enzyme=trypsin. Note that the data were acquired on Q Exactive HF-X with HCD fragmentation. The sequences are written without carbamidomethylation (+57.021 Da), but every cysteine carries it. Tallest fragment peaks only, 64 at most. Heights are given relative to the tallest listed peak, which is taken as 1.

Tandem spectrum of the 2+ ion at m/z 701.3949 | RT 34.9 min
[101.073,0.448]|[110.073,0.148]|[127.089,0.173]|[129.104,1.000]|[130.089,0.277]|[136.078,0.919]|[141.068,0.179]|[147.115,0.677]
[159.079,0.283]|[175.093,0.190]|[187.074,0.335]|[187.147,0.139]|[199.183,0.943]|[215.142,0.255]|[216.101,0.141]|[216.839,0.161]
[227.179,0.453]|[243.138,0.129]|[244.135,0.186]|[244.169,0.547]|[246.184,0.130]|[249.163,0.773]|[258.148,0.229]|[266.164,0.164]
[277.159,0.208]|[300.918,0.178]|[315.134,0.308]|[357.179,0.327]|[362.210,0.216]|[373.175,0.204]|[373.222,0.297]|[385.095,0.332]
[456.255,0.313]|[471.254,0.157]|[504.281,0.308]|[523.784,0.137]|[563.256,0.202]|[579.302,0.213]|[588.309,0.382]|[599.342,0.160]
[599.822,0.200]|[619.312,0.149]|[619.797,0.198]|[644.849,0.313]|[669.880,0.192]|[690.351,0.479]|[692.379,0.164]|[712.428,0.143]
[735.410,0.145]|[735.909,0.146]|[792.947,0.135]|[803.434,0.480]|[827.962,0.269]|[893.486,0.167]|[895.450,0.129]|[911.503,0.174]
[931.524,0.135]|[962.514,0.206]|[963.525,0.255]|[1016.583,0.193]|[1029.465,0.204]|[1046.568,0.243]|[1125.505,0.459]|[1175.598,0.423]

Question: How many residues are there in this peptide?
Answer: It contains 13 residues.

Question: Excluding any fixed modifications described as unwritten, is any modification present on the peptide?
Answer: No, none to report.

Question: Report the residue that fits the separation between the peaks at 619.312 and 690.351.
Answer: With a residue mass of 71.037, alanine (A) matches the gap of 71.039.

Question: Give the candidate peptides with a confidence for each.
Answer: IIEDKIADAASQK (0.99)

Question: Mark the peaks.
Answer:
- 101.073: Imm-Q
- 129.104: y1-H2O
- 130.089: y1-NH3
- 147.115: y1
- 199.183: a2
- 227.179: b2
- 258.148: y2-NH3
- 362.210: y3
- 373.175: internal EDK
- 471.254: b4
- 504.281: y5
- 523.784: y10²⁺
- 579.302: y11-H2O²⁺
- 588.309: y11²⁺
- 599.342: b5
- 619.312: y6
- 644.849: y12²⁺
- 690.351: y7
- 692.379: precursor-H2O²⁺
- 712.428: b6
- 803.434: y8
- 931.524: y9
- 1046.568: y10
- 1175.598: y11

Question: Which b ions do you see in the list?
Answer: b2, b4, b5 and b6.

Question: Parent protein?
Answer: ATP-dependent Clp protease ATP-binding subunit (RAK27_07460, A0AAW9K242, Carnobacterium maltaromaticum), residues 353 to 365.

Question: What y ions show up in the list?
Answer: y1, y3, y5, y6, y7, y8, y9, y10, y11 and y12.

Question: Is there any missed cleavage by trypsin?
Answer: 1 in total, after K5.